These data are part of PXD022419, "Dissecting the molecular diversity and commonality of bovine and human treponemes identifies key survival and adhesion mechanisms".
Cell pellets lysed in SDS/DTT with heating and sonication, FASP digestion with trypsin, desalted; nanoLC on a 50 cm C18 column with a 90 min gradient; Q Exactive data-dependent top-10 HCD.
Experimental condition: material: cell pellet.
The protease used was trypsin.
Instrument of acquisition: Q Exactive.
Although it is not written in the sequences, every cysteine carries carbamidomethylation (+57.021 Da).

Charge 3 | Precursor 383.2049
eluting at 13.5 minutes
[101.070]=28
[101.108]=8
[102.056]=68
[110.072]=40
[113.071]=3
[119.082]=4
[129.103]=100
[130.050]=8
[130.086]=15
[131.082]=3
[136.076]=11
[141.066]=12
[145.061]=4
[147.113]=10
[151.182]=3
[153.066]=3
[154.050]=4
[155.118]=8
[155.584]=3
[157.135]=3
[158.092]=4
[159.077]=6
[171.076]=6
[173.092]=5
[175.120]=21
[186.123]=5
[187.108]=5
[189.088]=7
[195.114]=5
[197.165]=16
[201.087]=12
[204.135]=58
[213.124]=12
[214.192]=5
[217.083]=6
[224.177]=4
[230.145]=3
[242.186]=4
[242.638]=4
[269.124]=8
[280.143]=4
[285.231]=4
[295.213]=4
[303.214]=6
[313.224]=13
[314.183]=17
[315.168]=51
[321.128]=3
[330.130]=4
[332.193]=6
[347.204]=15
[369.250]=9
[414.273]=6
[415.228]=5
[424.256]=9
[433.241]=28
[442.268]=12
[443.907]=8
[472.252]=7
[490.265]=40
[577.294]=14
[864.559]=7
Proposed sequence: KLAEESGTQGK
Confidence: 98%
Modifications: none; Molecular formula: C47H82N14O19; Precursor mass error: +4.2 ppm; Explained intensity: 68%; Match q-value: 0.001; Observed mass: 1146.593 Da; Residues whose order the peaks leave open: K1-L2
Annotation: 101.070 immonium Q; 101.108 a1+; 102.056 immonium E; 129.103 y1-H2O+; 130.086 y1-NH3+; 147.113 y1+; 186.123 y2-H2O+; 187.108 y2-NH3+; 204.135 y2+; 213.124 b4-NH3++; 214.192 a2+; 224.177 b2-H2O+; 242.186 b2+; 280.143 y6-H2O++; 285.231 a3+; 295.213 b3-H2O+; 313.224 b3+; 314.183 y3-H2O+; 315.168 y3-NH3+; 330.130 internal-AEE; 332.193 y3+; 414.273 a4+; 415.228 y4-H2O+; 424.256 b4-H2O+; 433.241 y4+; 442.268 b4+; 472.252 y5-H2O+; 490.265 y5+; 577.294 y6+